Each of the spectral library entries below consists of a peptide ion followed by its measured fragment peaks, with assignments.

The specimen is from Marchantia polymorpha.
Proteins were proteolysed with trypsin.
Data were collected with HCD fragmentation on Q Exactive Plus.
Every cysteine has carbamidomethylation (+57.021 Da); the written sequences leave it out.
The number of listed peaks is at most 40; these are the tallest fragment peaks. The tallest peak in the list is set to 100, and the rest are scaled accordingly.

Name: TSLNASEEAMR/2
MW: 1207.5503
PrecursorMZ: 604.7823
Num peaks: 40
102.055 7 imm E
104.053 12 imm M
116.071 7
129.102 12
130.086 8
136.076 14
143.081 7
147.113 10
161.092 28 a2
171.077 12 b2-18
173.128 13 internal SL-28
175.119 26 y1
183.112 7 internal SL-18
186.087 7 internal NA
189.087 34 b2
198.058 33
201.122 11 internal SL
228.134 22 internal LN
244.165 14
246.156 19
279.082 10
284.159 34 b3-18
377.196 15 y3
487.248 8 b5
506.240 19 y4
560.322 7
561.323 39
572.785 7
635.283 23 y5
652.301 8
722.312 78 y6
766.346 9
770.899 9
793.350 65 y7
890.364 13 y8-17
907.392 100 y8
918.358 8
929.407 31
1003.448 8 y9-17
1020.475 28 y9
Estimated probability: 0.99

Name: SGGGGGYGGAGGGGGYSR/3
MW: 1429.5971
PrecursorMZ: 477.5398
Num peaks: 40
101.071 11 internal GA-28
110.072 12
115.050 42 internal GG
117.066 15 a2
120.081 14
127.050 9 b2-18
129.066 11 internal GA
129.102 26
131.082 11
136.076 56 imm Y
145.061 23 b2
147.113 12
172.071 15 internal GGG
175.119 25 y1
229.093 9 internal GGGG
262.151 30 y2
270.133 13 y5^2
272.171 12
297.119 27
298.643 11 y6^2
325.631 12
346.658 13 y8-18^2
355.136 17 b6-18
361.149 15
364.161 11
373.146 11 b6
421.181 9
425.213 21 y3
482.236 42 y4
539.257 50 y5
540.268 9
596.279 62 y6
614.230 12
632.240 36 b9-18
650.251 23 b9
653.300 49 y7
710.320 100 y8
781.359 8 y9
838.381 9 y10
895.396 11 y11
Estimated probability: 0.99

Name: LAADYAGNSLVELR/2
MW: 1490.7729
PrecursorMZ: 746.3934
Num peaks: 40
106.504 5
136.075 24 imm Y
157.133 32 a2
175.119 13 y1
185.128 67 b2
211.144 4
235.107 5 internal YA
251.102 6 internal DY-28
256.165 14 b3
258.108 12 internal AAD
279.097 6 internal DY
288.202 21 y2
303.170 4
328.187 6
350.134 18 internal ADY
371.192 22 b4
376.148 4
393.176 9
417.245 20 y3
421.171 10 internal AADY
463.219 7
464.214 3
489.233 5
492.207 8
506.260 12 a5
516.313 12 y4
534.255 11 b5
561.302 4 y10^2
605.293 3 b6
629.395 11 y5
716.430 17 y6
830.471 15 y7
870.471 6 y8-17
887.492 100 y8
941.505 5 y9-17
958.529 86 y9
1121.593 40 y10
1236.620 27 y11
1307.657 27 y12
1378.684 6 y13
Estimated probability: 0.99

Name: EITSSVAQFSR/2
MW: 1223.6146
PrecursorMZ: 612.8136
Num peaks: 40
101.071 7 imm Q
102.055 8 a1
120.081 14 imm F
129.102 21
130.086 10
136.075 18
143.118 8
147.113 22
161.091 8 internal TS-28
171.148 8
175.118 27 y1
185.164 7
189.086 10 internal TS
197.128 22
215.138 100 a2
225.123 11 b2-18
243.133 26 b2
244.165 38
258.107 8
262.149 7 y2
302.112 16
303.116 18
310.174 22
326.170 27 b3-18
355.067 11
357.067 14
409.217 16 y3
497.256 9
537.276 18 y4
608.313 65 y5
707.383 32 y6
708.373 8
794.413 33 y7
797.301 7
818.873 14
881.443 37 y8
926.346 8
963.415 7
981.432 18
982.493 80 y9
Estimated probability: 0.99

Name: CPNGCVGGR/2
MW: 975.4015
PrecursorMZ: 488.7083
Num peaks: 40
129.102 16
133.043 55 a1
139.086 10
147.113 12
167.081 16
175.119 24 y1
212.103 13 internal PN
213.069 32
228.134 10
230.095 19 a2
232.140 10 y2
240.079 13 b2-18
241.064 25
257.107 12
258.090 25 b2
274.187 17
289.161 79 y3
310.085 10
355.106 20 b3-17
372.132 20 b3
388.229 45 y4
391.174 10
400.179 26 y8-17^2
408.692 88 y8^2
412.128 21 b4-17
429.154 12 b4
471.189 13
471.684 12
479.702 87 parent-18^2
480.197 74 parent-17^2
533.817 13
548.260 27 y5
605.282 95 y6
685.277 10
702.298 19 y7-17
719.324 100 y7
730.293 14
749.388 10
799.352 10 y8-17
816.377 31 y8
Estimated probability: 0.99